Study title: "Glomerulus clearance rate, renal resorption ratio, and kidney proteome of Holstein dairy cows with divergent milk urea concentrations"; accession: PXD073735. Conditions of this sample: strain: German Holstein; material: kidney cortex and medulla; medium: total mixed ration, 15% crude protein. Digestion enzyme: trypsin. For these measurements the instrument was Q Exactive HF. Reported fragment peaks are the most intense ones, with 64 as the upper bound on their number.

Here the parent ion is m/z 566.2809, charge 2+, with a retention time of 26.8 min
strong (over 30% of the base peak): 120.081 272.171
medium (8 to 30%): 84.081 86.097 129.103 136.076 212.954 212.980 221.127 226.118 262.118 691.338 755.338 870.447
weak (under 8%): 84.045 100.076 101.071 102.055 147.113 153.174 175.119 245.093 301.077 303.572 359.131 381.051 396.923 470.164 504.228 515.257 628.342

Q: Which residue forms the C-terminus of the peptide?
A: Arginine, R.

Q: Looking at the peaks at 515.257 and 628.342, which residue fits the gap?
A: The observed gap, 113.085, agrees with the residue mass of leucine or isoleucine (L/I), 113.084.

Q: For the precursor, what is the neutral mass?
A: (m/z − 1.00728) × 2 = 1130.547 Da.

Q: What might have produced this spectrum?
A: FNNQLQDPR (very high)

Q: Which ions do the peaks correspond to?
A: y1 (175.119) | y2 (272.171) | y4 (515.257) | y5 (628.342) | y7 (870.447) | b2 (262.118) | b4 (504.228) | b2-NH3 (245.093) | b3-NH3 (359.131) | immonium Q-NH3 (84.045) | immonium L/I (86.097) | immonium Q (101.071) | immonium F (120.081)

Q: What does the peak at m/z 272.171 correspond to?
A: The ion y2 gives the peak at m/z 272.171; it corresponds to the last 2 residues (PR), charge 1+.

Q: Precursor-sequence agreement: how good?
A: With a calculated m/z of 566.2807, the error comes to +0.3 ppm.